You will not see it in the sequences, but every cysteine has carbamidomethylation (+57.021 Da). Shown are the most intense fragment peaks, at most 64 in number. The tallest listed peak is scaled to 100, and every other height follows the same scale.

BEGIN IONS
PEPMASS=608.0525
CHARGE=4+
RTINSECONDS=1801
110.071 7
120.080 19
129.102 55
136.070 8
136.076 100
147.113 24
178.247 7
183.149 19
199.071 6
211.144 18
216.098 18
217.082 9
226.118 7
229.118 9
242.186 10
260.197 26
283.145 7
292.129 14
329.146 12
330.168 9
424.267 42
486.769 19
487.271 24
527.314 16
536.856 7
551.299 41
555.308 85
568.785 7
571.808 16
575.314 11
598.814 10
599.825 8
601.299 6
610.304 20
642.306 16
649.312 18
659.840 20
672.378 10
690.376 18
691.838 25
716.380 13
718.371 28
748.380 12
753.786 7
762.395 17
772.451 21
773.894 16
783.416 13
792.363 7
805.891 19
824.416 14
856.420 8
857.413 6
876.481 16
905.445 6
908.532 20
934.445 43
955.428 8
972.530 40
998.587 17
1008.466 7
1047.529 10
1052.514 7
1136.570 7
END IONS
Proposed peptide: RPGLMYTDLVM(ox)KDM(ox)NDKEIK
Estimated probability: 0.99
Also possible: none close
Formula: C103H173N27O34S3; Mass error: +0.4 ppm; Share of listed intensity explained: 56%; Order taken from the database: R1-L4, D13-E18
Ion assignments:
* 129.102 = y1-H2O
* 136.076 = imm(Y)
* 147.113 = y1
* 242.186 = y2-H2O
* 260.197 = y2
* 330.168 = TDL internal
* 424.267 = b4
* 527.314 = a5
* 555.308 = b5
* 568.785 = y9++
* 610.304 = y10-CH4SO++
* 642.306 = y10++
* 659.840 = y11-CH4SO++
* 690.376 = a6
* 691.838 = y11++
* 716.380 = y12-CH4SO++
* 718.371 = b6
* 748.380 = y12++
* 773.894 = y13-CH4SO++
* 805.891 = y13++
* 824.416 = y14-CH4SO++
* 856.420 = y14++
* 934.445 = b8
* 1008.466 = y8
* 1047.529 = b9
* 1136.570 = y9

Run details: The sample was sourced from Prevotella intermedia ATCC 25611 = DSM 20706. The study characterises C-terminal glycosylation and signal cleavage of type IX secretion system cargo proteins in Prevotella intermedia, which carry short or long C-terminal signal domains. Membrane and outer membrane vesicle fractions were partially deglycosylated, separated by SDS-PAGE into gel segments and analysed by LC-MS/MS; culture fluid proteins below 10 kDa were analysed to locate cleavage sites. Conditions of this sample: strain: ATCC 25611; medium: brain-heart infusion and tryptic soy broth with hemin, vitamin K and cysteine; time: 24 h growth. Digest: trypsin. Instrument: Orbitrap Fusion Lumos.